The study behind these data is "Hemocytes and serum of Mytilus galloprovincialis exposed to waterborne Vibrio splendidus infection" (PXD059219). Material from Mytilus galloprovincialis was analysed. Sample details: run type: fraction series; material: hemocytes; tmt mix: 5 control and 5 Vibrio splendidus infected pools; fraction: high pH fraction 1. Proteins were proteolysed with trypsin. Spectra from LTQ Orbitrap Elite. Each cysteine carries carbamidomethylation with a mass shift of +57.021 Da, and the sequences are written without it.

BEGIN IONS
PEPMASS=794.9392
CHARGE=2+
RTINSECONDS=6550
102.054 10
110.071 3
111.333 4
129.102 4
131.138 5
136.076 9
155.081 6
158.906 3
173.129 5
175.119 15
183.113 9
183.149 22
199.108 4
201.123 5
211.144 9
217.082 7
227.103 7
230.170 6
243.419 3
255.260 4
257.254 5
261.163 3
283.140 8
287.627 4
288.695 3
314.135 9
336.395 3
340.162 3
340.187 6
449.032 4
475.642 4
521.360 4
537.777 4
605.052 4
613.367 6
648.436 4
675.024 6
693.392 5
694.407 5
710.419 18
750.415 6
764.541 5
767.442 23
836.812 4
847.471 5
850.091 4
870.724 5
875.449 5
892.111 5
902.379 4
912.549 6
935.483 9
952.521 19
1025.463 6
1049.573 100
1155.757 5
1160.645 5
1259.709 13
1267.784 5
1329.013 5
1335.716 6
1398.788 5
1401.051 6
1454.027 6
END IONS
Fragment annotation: 175.12 -> y1 +R, 613.37 -> y5, 710.42 -> y6 +P, 767.44 -> y7 +G, 952.52 -> y9 +GQ, 1049.57 -> y10 +P, 1259.71 -> y12 +PL, 201.12 -> b2 +IS, 693.39 -> y6-17, 750.42 -> y7-17, 183.11 -> b2-18, 173.13 -> a2, 155.08 -> int. PG, 183.15 -> int. PL-28, 199.11 -> int. EP-28, 211.14 -> int. PL, 217.08 -> int. SE, 227.10 -> int. EP, 283.14 -> int. PGQ, 314.14 -> int. SEP, 340.16 -> int. PGQG, 340.19 -> int. EPL, 102.05 -> immonium E
Best match: ISEPLPGQGPPELVR (firm)
Precursor mass error: +1.1 ppm; Matched intensity: 62%; Bond coverage: 8 of 14; Protein: Cystatin domain-containing protein (MGAL_10B004860, A0A8B6CU16); Measured neutral mass: 1587.864 Da